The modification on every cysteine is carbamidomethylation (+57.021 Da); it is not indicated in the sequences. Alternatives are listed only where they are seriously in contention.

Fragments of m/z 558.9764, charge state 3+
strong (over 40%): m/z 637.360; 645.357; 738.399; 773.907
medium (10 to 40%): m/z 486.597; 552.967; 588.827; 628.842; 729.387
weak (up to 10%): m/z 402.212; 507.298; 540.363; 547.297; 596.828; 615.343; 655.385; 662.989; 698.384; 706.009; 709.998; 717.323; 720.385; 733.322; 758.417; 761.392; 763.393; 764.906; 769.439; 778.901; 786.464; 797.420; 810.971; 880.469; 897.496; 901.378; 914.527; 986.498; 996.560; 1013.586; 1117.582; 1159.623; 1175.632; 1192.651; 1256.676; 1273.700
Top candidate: KAW(+15.99)PYVQNDLRLR
Posterior probability: 0.90
Molecular formula: C76H119N23O20
Precursor mass error: +4.3 ppm
Explained intensity: 71%
Bond coverage: 7 of 12
Stretches of unproven order: N8-R13
Ion assignments: {"402.212": "b3", "507.298": "y8++", "540.363": "y4-NH3", "552.967": "precursor-H2O+++", "588.827": "y9++", "628.842": "y10-NH3++", "637.360": "y10++", "655.385": "y5-NH3", "717.323": "internal PYVQND", "729.387": "y11-H2O++", "738.399": "y11++", "761.392": "b6", "764.906": "y12-H2O++", "769.439": "y6-NH3", "773.907": "y12++", "786.464": "y6", "897.496": "y7-NH3", "914.527": "y7", "996.560": "y8-NH3", "1013.586": "y8", "1159.623": "y9-NH3", "1256.676": "y10-NH3", "1273.700": "y10"}

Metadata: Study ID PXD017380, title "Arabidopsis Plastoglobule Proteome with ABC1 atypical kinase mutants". Origin (species): Arabidopsis thaliana. The sample: strain: Col-0; time: 2.5 weeks growth; medium: soil, 16 hour photoperiod. Proteins were cut into peptides with trypsin. Measured on Q Exactive.